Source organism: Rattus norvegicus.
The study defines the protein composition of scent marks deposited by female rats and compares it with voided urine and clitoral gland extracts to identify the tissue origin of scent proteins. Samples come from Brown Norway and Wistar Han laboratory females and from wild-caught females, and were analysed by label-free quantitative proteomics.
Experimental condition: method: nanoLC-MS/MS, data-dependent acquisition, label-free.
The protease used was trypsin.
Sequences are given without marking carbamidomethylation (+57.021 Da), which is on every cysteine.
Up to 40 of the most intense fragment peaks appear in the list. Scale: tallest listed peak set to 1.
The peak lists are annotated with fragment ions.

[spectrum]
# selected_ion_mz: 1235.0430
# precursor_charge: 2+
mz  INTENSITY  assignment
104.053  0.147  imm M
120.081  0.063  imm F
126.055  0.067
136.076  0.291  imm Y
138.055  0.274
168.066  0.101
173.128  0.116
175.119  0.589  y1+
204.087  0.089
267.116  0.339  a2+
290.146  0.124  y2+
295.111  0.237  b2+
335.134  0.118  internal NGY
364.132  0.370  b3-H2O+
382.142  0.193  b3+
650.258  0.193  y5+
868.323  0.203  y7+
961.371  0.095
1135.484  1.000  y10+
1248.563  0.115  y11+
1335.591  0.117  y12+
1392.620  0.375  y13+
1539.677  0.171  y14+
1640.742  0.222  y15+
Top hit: MYSINGYTFGSLPGLSMCAEDR, probability 99%
Molecular formula: C106H161N27O35S3; Mass error: -3.9 ppm; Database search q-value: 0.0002; From protein: Ceruloplasmin (Cp, P13635); Residues: 258-279; Species: Rattus norvegicus; Observed mass: 2468.071 Da; Residues whose order the peaks leave open: M1-Y2, I4-Y7, P13-L15, S16-M17, C18-E20